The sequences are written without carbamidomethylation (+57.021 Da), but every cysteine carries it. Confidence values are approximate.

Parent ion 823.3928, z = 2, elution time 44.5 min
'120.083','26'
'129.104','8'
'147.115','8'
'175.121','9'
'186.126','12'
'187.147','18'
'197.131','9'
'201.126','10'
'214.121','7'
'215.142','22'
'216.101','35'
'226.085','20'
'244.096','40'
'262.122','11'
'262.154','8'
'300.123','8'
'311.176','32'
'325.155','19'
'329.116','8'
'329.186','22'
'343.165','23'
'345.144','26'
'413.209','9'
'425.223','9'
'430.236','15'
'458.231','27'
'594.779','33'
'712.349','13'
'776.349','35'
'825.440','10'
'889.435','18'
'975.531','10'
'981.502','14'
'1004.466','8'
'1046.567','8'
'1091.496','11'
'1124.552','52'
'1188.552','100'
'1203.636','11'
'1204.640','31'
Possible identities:
1. ITNEPSDLGFM(+15.99)YSR [very strong, 99%]
Mods: oxidation on M11; Species: Carnobacterium maltaromaticum
Assigned peaks:
m/z 175.121: y1
m/z 262.154: y2
m/z 425.223: y3
m/z 776.349: y6
m/z 889.435: y7
m/z 1004.466: y8
m/z 1091.496: y9
m/z 1188.552: y10
m/z 594.779: y10(2+)
m/z 215.142: b2
m/z 329.186: b3
m/z 458.231: b4
m/z 712.349: y6-CH4SO
m/z 825.440: y7-CH4SO
m/z 1124.552: y10-CH4SO
m/z 197.131: b2-H2O
m/z 311.176: b3-H2O
m/z 187.147: a2
m/z 430.236: a4
m/z 216.101: internal-TN
m/z 226.085: internal-NE-H2O
m/z 244.096: internal-NE
m/z 300.123: internal-PSD
m/z 345.144: internal-TNE
m/z 413.209: internal-PSDL
m/z 120.083: imm. F

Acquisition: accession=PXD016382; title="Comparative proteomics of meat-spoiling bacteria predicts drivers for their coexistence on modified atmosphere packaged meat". Recorded for this sample: material: bacterial cells; medium: meat simulation medium; time: exponential growth phase. The enzyme used for digestion was trypsin. Fragmentation by HCD; spectra measured on Q Exactive HF-X.